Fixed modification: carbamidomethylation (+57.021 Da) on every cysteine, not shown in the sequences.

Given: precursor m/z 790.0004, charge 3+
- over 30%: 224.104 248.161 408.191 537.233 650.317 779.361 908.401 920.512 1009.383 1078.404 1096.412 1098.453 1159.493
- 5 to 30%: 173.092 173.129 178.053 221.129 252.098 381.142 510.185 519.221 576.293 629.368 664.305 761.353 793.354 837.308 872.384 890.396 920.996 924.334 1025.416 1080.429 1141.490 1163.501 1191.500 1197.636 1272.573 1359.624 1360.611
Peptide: ATFGCHDGYSLD[Dehydrated]GPEEIECTK
Certainty: 50%
Other possibilities: ATFGCHDGYSLDGPE[Dehydrated]EIECTK (confidence 25%); ATFGCHDGYSLDGPEE[Dehydrated]IECTK (confidence 10%)
From protein: Beta-2-glycoprotein 1 (APOH, P02749) | Protein positions: 230-250 | Measured neutral mass: 2366.979 Da
Fragment annotation (first sequence):
173.092,b2
248.161,y2
252.098,int D[Dehydrated]GP
381.142,int D[Dehydrated]GPE
408.191,y3
519.221,y4-H2O
537.233,y4
650.317,y5
761.353,y6-H2O
779.361,y6
890.396,y7-H2O
908.401,y7
1009.383,b9
1078.404,b10-H2O
1096.412,b10
1098.453,y19^2+
1141.490,y10-H2O
1159.493,y10
1272.573,y11

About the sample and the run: Organism(s): Homo sapiens. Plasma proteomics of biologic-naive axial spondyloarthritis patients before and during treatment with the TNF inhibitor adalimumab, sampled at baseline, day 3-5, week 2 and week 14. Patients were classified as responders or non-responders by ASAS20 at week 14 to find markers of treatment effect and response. Recorded for this sample: material: depleted plasma; time: baseline; treatment: none (pre-treatment); clinical group: axial spondyloarthritis, non-responder. Cleavage enzyme: trypsin. For these measurements the instrument was Q Exactive HF.